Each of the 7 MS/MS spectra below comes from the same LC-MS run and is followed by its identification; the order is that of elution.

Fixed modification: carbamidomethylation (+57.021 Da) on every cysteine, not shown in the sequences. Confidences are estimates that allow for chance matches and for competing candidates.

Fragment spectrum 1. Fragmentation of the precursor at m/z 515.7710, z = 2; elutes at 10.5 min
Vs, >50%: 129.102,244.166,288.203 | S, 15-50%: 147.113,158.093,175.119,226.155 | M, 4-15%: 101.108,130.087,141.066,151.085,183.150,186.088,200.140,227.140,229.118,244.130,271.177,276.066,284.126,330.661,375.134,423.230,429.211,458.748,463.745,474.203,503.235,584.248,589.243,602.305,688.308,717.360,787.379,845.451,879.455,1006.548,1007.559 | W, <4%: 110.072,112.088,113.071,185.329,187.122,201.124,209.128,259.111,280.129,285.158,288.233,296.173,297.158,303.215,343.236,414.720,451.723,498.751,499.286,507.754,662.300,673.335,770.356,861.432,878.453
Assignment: NAKDCVVPK
Match probability: 0.99
Explained peaks:
ion	m/z
y1	147.113
y2	244.166
y3	343.236
y6	717.360
y7	845.451
y7++	423.230
y8++	458.748
b2	186.088
b4	429.211
b5	589.243
b6	688.308
b7	787.379
y1-H2O	129.102
y1-NH3	130.087
y2-H2O	226.155
y2-NH3	227.140
y7-NH3++	414.720
b3-H2O	296.173
b3-NH3	297.158
b7-NH3	770.356
a2	158.093
internal AK	200.140
internal KD	244.130
internal DC	276.066
internal DCV	375.134
internal DCVV	474.203
imm(K)	101.108

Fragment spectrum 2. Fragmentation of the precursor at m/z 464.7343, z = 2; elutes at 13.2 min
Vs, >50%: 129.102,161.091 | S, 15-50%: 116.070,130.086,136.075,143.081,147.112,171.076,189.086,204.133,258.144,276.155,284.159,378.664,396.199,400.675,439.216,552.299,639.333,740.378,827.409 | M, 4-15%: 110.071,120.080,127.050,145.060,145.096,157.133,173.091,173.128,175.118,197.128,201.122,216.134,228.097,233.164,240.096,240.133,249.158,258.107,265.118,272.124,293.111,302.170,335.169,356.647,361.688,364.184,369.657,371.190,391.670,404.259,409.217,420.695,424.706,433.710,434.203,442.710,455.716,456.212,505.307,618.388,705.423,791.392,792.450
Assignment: TSTSLYEK
Match probability: 0.99
Explained peaks:
ion	m/z
y1	147.112
y2	276.155
y3	439.216
y4	552.299
y5	639.333
y6	740.378
y7	827.409
b2	189.086
y1-H2O	129.102
y1-NH3	130.086
y2-H2O	258.144
y6-H2O++	361.688
b2-H2O	171.076
b3-H2O	272.124
a2	161.091
internal SL-CO	173.128
internal SL	201.122
internal YE-CO	265.118
internal TSL-H2O	284.159
internal YE	293.111
internal TSL	302.170
internal SLY	364.184
imm(Y)	136.075

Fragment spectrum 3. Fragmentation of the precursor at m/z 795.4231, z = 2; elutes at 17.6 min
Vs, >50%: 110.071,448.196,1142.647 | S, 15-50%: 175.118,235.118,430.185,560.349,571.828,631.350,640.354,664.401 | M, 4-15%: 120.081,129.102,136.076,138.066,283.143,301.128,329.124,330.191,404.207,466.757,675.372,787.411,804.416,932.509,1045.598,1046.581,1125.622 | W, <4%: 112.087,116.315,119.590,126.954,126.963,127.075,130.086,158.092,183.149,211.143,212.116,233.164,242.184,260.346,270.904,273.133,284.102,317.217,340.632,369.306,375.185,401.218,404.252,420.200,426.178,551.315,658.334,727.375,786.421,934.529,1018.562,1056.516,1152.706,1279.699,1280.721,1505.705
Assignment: FYHPLKEDGSLKR
Match probability: 0.99
Explained peaks:
ion	m/z
y1	175.118
y5	560.349
y6	675.372
y7	804.416
y8	932.509
y8++	466.757
y9	1045.598
y10	1142.647
y10++	571.828
y11	1279.699
y11++	640.354
b3	448.196
b5	658.334
b6	786.421
y1-NH3	158.092
y10-NH3	1125.622
y11-H2O++	631.350
b3-H2O	430.185
a2	283.143
a3	420.200
internal PL-CO	183.149
internal PL	211.143
internal HP	235.118
internal LK	242.184
internal YH-CO	273.133
internal YH	301.128
imm(H)	110.071
imm(R-NH3)	112.087
imm(F)	120.081
imm(Y)	136.076

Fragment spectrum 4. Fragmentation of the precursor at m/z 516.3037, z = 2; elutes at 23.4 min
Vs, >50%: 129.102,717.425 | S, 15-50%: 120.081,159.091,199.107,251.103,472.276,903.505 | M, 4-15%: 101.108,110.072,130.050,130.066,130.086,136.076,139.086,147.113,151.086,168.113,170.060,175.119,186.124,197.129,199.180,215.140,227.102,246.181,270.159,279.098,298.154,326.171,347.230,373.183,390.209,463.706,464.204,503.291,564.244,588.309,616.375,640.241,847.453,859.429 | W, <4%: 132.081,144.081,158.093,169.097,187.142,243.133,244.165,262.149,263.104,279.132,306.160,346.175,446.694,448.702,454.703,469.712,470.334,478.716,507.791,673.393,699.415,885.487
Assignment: KWTLIQSR
Match probability: 0.99
Explained peaks:
ion	m/z
y1	175.119
y2	262.149
y3	390.209
y4	503.291
y5	616.375
y6	717.425
y7	903.505
y1-NH3	158.093
y3-NH3	373.183
y6-H2O	699.415
y7-H2O	885.487
b2-NH3	298.154
a1	101.108
parent-NH3++	507.791
imm(W)	159.091

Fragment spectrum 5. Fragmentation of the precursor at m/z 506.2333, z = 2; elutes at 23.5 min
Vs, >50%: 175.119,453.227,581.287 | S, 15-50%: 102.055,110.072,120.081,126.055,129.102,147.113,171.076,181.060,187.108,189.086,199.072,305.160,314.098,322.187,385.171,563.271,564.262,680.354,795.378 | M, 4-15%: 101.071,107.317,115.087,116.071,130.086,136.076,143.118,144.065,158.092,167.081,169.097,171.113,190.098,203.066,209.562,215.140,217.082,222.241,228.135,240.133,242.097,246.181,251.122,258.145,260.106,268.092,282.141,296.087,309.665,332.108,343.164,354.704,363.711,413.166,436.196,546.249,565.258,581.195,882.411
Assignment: ESDVQMFR
Match probability: 0.99
Explained peaks:
ion	m/z
y1	175.119
y2	322.187
y3	453.227
y4	581.287
y5	680.354
y6	795.378
y7	882.411
b2	217.082
b3	332.108
y1-NH3	158.092
y2-NH3	305.160
y4-NH3	564.262
b2-H2O	199.072
b3-H2O	314.098
b4-H2O	413.166
a1	102.055
a2	189.086
internal SD	203.066
internal VQ	228.135
internal QM	260.106
internal DVQ	343.164
imm(Q)	101.071
imm(F)	120.081

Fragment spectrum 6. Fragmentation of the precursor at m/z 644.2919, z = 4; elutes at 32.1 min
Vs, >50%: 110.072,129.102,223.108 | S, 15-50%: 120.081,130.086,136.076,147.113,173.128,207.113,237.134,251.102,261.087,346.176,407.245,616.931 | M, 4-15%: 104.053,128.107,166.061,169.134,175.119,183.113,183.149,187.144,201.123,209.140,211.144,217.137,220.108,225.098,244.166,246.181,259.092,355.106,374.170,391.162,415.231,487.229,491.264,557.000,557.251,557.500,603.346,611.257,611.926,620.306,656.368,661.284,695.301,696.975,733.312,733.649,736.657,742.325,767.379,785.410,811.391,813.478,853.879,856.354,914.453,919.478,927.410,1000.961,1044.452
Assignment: SYVHSFFGCRPCATHFENMVK
Match probability: 0.99
Explained peaks:
ion	m/z
y1	147.113
y2	246.181
y4	491.264
y5	620.306
y6	767.379
y14++	853.879
y15++	927.410
y17++	1044.452
y18+++	742.325
y18++++	557.000
b2	251.102
b4	487.229
b17+++	695.301
b18+++	733.312
y1-H2O	129.102
y1-NH3	130.086
b11-NH3++	661.284
a2	223.108
internal VH-CO	209.140
internal HS	225.098
internal VH	237.134
internal FEN	391.162
imm(M)	104.053
imm(H)	110.072
imm(F)	120.081
imm(Y)	136.076
y18++++ 13C	557.251
y18++++ 13C2	557.500
b18+++ 13C	733.649

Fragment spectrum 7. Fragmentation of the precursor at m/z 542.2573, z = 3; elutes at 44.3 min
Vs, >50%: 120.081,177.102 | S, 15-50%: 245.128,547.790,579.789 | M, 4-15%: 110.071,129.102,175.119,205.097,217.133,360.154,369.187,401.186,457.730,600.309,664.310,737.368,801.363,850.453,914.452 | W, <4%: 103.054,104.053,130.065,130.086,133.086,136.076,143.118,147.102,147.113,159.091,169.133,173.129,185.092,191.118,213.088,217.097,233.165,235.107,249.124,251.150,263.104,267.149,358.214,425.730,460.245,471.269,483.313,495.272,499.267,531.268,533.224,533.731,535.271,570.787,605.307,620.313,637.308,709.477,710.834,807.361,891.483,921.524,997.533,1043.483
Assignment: GFFDPFLHENVM(+15.99)R
Match probability: 0.99
Explained peaks:
ion	m/z
y1	175.119
y4	535.271
y5	664.310
y6	801.363
y6++	401.186
y7	914.452
y7++	457.730
y8++	531.268
y9++	579.789
y10++	637.308
y11++	710.834
b2	205.097
y4-CH4SO	471.269
y5-CH4SO	600.309
y6-CH4SO	737.368
y6-CH4SO++	369.187
y7-CH4SO	850.453
y7-CH4SO++	425.730
y8-CH4SO++	499.267
y9-CH4SO++	547.790
y9-H2O++	570.787
y10-CH4SO++	605.307
a2	177.102
internal DP-CO	185.092
internal DP	213.088
internal PF-CO	217.133
internal FD-CO	235.107
internal PF	245.128
internal LH	251.150
internal FD	263.104
internal PFL	358.214
internal FDP	360.154
internal PFLH	495.272
imm(M)	104.053
imm(H)	110.071
imm(F)	120.081

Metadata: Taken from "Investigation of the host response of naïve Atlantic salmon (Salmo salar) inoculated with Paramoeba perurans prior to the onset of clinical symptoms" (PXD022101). This one is from Salmo salar. Conditions of this sample: material: blood serum. Digest: trypsin. Spectra from Q Exactive, fragmentation method HCD.